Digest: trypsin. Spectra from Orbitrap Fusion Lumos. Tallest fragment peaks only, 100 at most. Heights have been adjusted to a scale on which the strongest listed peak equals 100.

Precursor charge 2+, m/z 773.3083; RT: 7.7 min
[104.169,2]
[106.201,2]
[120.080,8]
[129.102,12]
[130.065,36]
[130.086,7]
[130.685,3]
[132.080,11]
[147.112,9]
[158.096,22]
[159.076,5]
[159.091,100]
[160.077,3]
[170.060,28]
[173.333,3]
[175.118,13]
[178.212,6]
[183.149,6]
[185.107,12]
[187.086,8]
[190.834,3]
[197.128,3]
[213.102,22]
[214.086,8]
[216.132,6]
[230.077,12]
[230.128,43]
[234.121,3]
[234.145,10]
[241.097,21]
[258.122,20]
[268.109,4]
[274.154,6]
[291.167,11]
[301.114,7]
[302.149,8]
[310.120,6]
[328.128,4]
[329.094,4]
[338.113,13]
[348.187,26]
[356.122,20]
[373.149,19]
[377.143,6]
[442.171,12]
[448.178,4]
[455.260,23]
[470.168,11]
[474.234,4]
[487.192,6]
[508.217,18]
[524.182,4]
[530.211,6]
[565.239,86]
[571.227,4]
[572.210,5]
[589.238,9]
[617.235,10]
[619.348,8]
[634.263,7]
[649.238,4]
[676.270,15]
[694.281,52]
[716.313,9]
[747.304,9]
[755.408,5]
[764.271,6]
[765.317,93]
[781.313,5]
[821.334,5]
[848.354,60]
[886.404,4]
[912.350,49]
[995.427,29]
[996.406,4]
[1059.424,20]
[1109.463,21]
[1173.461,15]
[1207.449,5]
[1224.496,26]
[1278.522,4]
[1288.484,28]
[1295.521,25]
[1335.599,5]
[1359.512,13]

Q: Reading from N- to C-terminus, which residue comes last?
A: The residue is lysine (K).

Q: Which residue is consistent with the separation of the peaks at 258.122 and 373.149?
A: Gap of 115.027 observed, consistent with residue mass 115.027 for aspartate (D).

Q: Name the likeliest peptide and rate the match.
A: WADNFM[Oxidation]AEGC[Carbamidomethyl]GGSK
Match probability: 99%

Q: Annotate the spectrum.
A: Imm-F = 120.080; y1-H2O = 129.102; y1-NH3 = 130.086; y1 = 147.112; Imm-W = 159.091; y2-H2O = 216.132; internal DN = 230.077; a2 = 230.128; y2 = 234.145; b2 = 258.122; y3 = 291.167; internal ADN = 301.114; y4 = 348.187; b3 = 373.149; internal DNF = 377.143; internal ADNF = 448.178; b4-NH3 = 470.168; b4 = 487.192; y5 = 508.217; internal DNFM[Oxidation] = 524.182; y10^2 = 530.211; y6 = 565.239; b5-NH3 = 617.235; b5 = 634.263; y7-H2O = 676.270; y7 = 694.281; y8-H2O = 747.304; b6-NH3 = 764.271; y8 = 765.317; y9-CH4SO = 848.354; y9 = 912.350; y10-CH4SO = 995.427; y10 = 1059.424; y11-CH4SO = 1109.463; y11 = 1173.461; y12-CH4SO = 1224.496; y12 = 1288.484; y13-CH4SO = 1295.521; y13 = 1359.512